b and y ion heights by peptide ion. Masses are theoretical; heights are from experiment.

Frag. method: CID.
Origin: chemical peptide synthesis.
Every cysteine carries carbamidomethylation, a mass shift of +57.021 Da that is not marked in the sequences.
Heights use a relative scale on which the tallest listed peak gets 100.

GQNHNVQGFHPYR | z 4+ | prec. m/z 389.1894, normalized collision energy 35
175.119;1.1 <y1+>
186.087;5.6 <b2+>
191.436;0.1 <y4+++>
218.121;10.8 <y3++>
219.098;0.7 <b4++>
276.120;0.6 <b5++>
286.651;8.2 <y4++>
300.130;1.0 <b3+>
302.152;2.6 <y7+++>
325.654;4.7 <b6++>
335.175;7.1 <y8+++>
338.182;1.7 <y2+>
360.185;1.2 <y5++>
373.189;7.1 <y9+++>
373.841;2.6 <b10+++>
388.696;0.3 <y6++>
418.194;0.2 <b8++>
418.876;2.6 <y10+++>
435.235;11.1 <y3+>
437.189;0.6 <b4+>
452.725;18.2 <y7++>
456.890;100.0 <y11+++>
460.546;0.3 <b12+++>
491.728;0.3 <b9++>
499.576;0.6 <y12+++>
502.259;3.1 <y8++>
551.232;4.7 <b5+>
559.281;1.7 <y9++>
560.258;4.3 <b10++>
572.294;1.6 <y4+>
650.300;0.7 <b6+>
690.316;0.1 <b12++>
719.362;0.1 <y5+>
835.381;0.1 <b8+>
982.449;0.1 <b9+>

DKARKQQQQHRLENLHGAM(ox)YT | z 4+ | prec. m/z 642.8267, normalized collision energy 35
200.459;0.6 <b5+++>
236.137;0.2 <b4++>
243.145;0.3 <b6+++>
244.129;1.2 <b2+>
283.129;20.8 <y2+>
300.185;1.3 <b5++>
315.166;0.4 <b3+>
328.518;0.5 <b8+++>
348.145;1.6 <y6++>
364.214;1.6 <b6++>
371.204;0.6 <b9+++>
428.243;2.2 <b7++>
430.164;5.1 <y3+>
461.708;0.2 <y8++>
468.924;1.5 <b11+++>
471.267;1.1 <b4+>
486.570;0.6 <y12+++>
492.273;3.2 <b8++>
501.201;1.6 <y4+>
526.229;1.1 <y9++>
529.256;5.2 <y13+++>
549.633;8.3 <b13+++>
558.223;3.9 <y5+>
571.942;3.0 <y14+++>
582.771;5.8 <y10++>
587.647;9.3 <b14+++>
599.362;15.4 <b5+>
614.629;100.0 <y15+++>
625.342;38.1 <b15+++>
657.315;2.3 <y16+++>
660.822;3.3 <y11++>
695.282;5.5 <y6+>
700.013;1.7 <y17+++>
727.421;4.2 <b6+>
729.351;3.5 <y12++>
752.047;6.1 <y18+++>
775.726;27.5 <y19+++>
793.381;4.4 <y13++>
808.366;75.9 <y7+>
823.945;20.6 <b13++>
855.480;1.4 <b7+>
857.410;3.1 <y14++>
880.967;6.9 <b14++>
921.439;2.1 <y15++>
922.409;1.9 <y8+>
937.509;28.6 <b15++>
983.538;0.2 <b8+>
985.469;0.7 <y16++>
1006.038;13.5 <b16++>
1034.549;1.0 <b17++>
1049.516;0.2 <y17++>
1051.451;0.3 <y9+>
1070.068;0.8 <b18++>
1111.597;0.3 <b9+>
1127.567;0.1 <y18++>
1143.585;0.1 <b19++>
1164.535;0.3 <y10+>
1248.656;0.1 <b10+>
1320.636;0.1 <y11+>

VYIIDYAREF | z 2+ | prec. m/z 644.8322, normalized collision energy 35
263.139;57.3 <b2+>
295.129;5.0 <y2+>
343.169;0.2 <y5++>
376.223;55.5 <b3+>
451.230;30.3 <y3+>
457.224;0.3 <y7++>
489.307;23.5 <b4+>
497.771;7.0 <b8++>
513.766;13.2 <y8++>
522.267;33.2 <y4+>
562.293;33.0 <b9++>
595.298;5.9 <y9++>
604.334;20.6 <b5+>
685.330;37.6 <y5+>
767.397;15.5 <b6+>
800.357;100.0 <y6+>
838.435;15.3 <b7+>
913.441;97.6 <y7+>
994.536;32.8 <b8+>
1026.526;68.9 <y8+>
1123.578;23.9 <b9+>
1189.589;1.3 <y9+>

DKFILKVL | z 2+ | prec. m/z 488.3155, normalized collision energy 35
231.170;19.2 <y2+>
244.129;22.1 <b2+>
252.644;0.1 <b4++>
293.220;0.1 <y5++>
359.265;19.3 <y3+>
373.234;12.1 <b6++>
391.198;24.2 <b3+>
422.768;63.8 <b7++>
430.802;57.0 <y7++>
472.349;34.4 <y4+>
504.282;18.5 <b4+>
585.433;45.3 <y5+>
617.366;23.1 <b5+>
732.502;100.0 <y6+>
745.461;33.2 <b6+>
844.529;21.3 <b7+>

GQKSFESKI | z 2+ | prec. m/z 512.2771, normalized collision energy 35
186.087;19.1 <b2+>
201.111;0.1 <b4++>
260.197;10.4 <y2+>
312.174;0.6 <y5++>
314.182;12.4 <b3+>
339.166;0.4 <b6++>
347.229;77.4 <y3+>
401.214;16.2 <b4+>
419.737;62.7 <y7++>
446.730;49.9 <b8++>
476.271;20.3 <y4+>
548.283;13.0 <b5+>
623.340;23.6 <y5+>
677.325;100.0 <b6+>
710.372;97.1 <y6+>
764.357;42.9 <b7+>
838.467;54.8 <y7+>
892.452;22.2 <b8+>

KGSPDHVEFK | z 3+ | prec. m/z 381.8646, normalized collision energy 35
147.113;4.5 <y1+>
186.124;1.1 <b2+>
212.116;0.6 <y3++>
243.121;1.3 <b5++>
261.650;1.3 <y4++>
273.156;0.8 <b3+>
294.181;11.3 <y2+>
311.651;6.4 <b6++>
330.179;17.2 <y5++>
361.185;7.9 <b7++>
370.208;100.0 <b4+>
387.693;0.8 <y6++>
423.224;6.9 <y3+>
425.706;10.3 <b8++>
436.219;11.8 <y7++>
479.735;8.5 <y8++>
485.235;8.8 <b5+>
499.241;13.9 <b9++>
508.246;43.6 <y9++>
522.292;12.5 <y4+>
622.294;3.3 <b6+>
659.351;0.6 <y5+>
721.363;0.3 <b7+>
774.378;0.3 <y6+>
850.405;0.3 <b8+>
871.431;1.0 <y7+>

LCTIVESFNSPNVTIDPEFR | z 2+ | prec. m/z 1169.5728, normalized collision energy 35
375.170;4.8 <b3+>
451.230;1.0 <y3+>
488.254;2.1 <b4+>
548.283;31.6 <y4+>
587.322;3.8 <b5+>
594.306;0.9 <y10++>
637.822;0.6 <y11++>
663.310;17.9 <y5+>
716.365;4.6 <b6+>
768.378;1.7 <y13++>
776.394;7.1 <y6+>
803.397;2.9 <b7+>
877.441;39.5 <y7+>
925.950;3.6 <y16++>
950.465;6.8 <b8+>
976.510;4.9 <y8+>
1033.016;1.3 <y18++>
1064.508;6.4 <b9+>
1090.553;5.0 <y9+>
1113.031;5.8 <y19++>
1151.540;100.0 <b10+>
1187.605;33.8 <y10+>
1248.593;4.0 <b11+>
1274.638;17.2 <y11+>
1362.636;2.7 <b12+>
1388.680;21.5 <y12+>
1461.704;17.1 <b13+>
1535.749;10.6 <y13+>
1562.752;1.8 <b14+>
1622.781;13.4 <y14+>
1675.836;12.7 <b15+>
1751.823;10.9 <y15+>
1790.863;10.7 <b16+>
1850.892;4.5 <y16+>
1887.916;2.7 <b17+>
1963.976;1.1 <y17+>

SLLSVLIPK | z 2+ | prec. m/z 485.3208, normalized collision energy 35
147.113;1.0 <y1+>
201.123;39.6 <b2+>
244.166;42.7 <y2+>
285.205;0.1 <y5++>
314.207;16.7 <b3+>
357.250;34.4 <y3+>
385.263;19.5 <y7++>
401.239;5.5 <b4+>
441.805;2.3 <y8++>
470.334;13.4 <y4+>
500.308;4.0 <b5+>
569.402;10.2 <y5+>
613.392;20.5 <b6+>
656.434;48.5 <y6+>
726.476;25.3 <b7+>
769.518;100.0 <y7+>
823.529;1.2 <b8+>
882.602;0.1 <y8+>

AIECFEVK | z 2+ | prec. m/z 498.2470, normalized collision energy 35
147.113;1.9 <y1+>
185.128;19.1 <b2+>
246.181;6.2 <y2+>
314.171;3.5 <b3+>
341.665;0.1 <y5++>
375.224;3.2 <y3+>
406.186;18.3 <y6++>
462.728;6.6 <y7++>
474.202;1.7 <b4+>
522.292;4.8 <y4+>
621.270;1.2 <b5+>
682.323;20.4 <y5+>
750.313;6.2 <b6+>
811.365;100.0 <y6+>
849.381;8.7 <b7+>
924.450;0.2 <y7+>